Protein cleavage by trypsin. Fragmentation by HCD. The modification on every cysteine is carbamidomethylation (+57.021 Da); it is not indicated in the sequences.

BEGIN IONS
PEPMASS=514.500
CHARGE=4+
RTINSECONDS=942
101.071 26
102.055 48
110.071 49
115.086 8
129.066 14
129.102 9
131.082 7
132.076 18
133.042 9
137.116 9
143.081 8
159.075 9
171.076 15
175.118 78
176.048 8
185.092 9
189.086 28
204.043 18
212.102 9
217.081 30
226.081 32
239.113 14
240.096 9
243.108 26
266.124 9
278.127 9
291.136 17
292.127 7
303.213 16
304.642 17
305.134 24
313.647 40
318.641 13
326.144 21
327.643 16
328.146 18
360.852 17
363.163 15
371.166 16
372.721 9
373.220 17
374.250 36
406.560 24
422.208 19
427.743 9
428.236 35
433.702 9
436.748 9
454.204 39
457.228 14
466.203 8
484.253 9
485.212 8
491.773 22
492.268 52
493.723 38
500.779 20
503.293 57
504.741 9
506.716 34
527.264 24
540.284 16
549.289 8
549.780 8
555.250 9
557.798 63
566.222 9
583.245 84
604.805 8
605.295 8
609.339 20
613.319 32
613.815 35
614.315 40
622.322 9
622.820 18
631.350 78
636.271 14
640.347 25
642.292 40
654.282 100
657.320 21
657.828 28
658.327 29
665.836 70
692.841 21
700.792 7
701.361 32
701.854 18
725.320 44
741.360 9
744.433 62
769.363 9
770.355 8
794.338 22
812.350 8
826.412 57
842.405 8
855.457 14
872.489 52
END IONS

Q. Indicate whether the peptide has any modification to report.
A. No modifications to list.

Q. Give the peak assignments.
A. y1 +R = 175.12 | y2 +K = 303.21 | y3 +A = 374.25 | y4 +E = 503.29 | y5 +Q = 631.35 | y6 +L = 744.43 | y6^2+ = 372.72 | y7 +Q = 872.49 | y7^2+ = 436.75 | y8^2+ +Q = 500.78 | y9^2+ +N = 557.80 | y10^2+ +E = 622.32 | y11^2+ +S = 665.84 | y12^2+ +A = 701.36 | b2 +ST = 189.09 | b3 +H = 326.14 | b4 +Q = 454.20 | b5 +E = 583.25 | b5^2+ = 292.13 | b6 +A = 654.28 | b6^2+ = 327.64 | b7 +A = 725.32 | b7^2+ = 363.16 | b8 +S = 812.35 | y7-NH3 = 855.46 | y7-H2O^2+ = 427.74 | y7-NH3^2+ = 428.24 | y8-H2O^2+ = 491.77 | y8-NH3^2+ = 492.27 | y9-NH3^2+ = 549.29 | y10-H2O^2+ = 613.32 | y10-NH3^2+ = 613.82 | y11-NH3^2+ = 657.32 | y12-NH3^2+ = 692.84 | b2-H2O = 171.08 | b5-NH3 = 566.22 | b6-H2O = 636.27 | b6-H2O^2+ = 318.64 | b8-H2O = 794.34 | a5 = 555.25 | AA-CO internal = 115.09 | AS-CO internal = 131.08 | AA internal = 143.08 | AS internal = 159.08 | SE internal = 217.08 | TH internal = 239.11 | NQ internal = 243.11 | HQ internal = 266.12 | NQQ internal = 371.17 | HQEA internal = 466.20 | NQQL internal = 484.25 | imm Q = 101.07 | imm E = 102.06 | imm H = 110.07 | y10-NH3^2+ M+1 = 614.32

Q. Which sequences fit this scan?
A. STHQEAASENQQLQEAKR
Confidence in the match: very high, 99%
Also possible: -

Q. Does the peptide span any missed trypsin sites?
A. Number missed: 1, directly after K17.

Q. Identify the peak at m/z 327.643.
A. That peak, m/z 327.643, is b6^2+: the first 6 residues (STHQEA), charge 2+.

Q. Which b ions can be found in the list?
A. b2, b3, b4, b5, b6, b7 and b8.

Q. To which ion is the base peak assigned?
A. The peak at m/z 654.282 is assigned to b6, which represents the first 6 residues (STHQEA), charge 1+.